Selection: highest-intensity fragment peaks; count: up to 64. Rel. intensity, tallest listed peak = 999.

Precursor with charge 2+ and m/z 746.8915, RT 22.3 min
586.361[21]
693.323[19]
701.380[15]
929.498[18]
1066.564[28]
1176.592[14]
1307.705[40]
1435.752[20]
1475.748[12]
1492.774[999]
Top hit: GQLQHEVDLLGQR, 0.90
Modified residues: none; Chemical formula: C63H105N21O21; Mass error: -7.3 ppm; Share of listed intensity explained: 99%; Backbone bonds with an ion: 7 of 12; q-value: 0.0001; Protein's organism: Periconia digitata; Precursor neutral mass: 1491.768 Da
Identified fragments:
586.361[21] "y5"
693.323[19] "b6"
701.380[15] "y6"
929.498[18] "y8"
1066.564[28] "y9"
1176.592[14] "y10-H2O"
1307.705[40] "y11"
1435.752[20] "y12"
1475.748[12] "?"
1492.774[999] "precursor"

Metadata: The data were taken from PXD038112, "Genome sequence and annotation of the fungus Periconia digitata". Biological source: Periconia digitata. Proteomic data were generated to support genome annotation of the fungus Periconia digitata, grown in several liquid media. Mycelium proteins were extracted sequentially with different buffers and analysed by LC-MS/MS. Digestion enzyme: trypsin. Measurements were performed with timsTOF Pro as the instrument.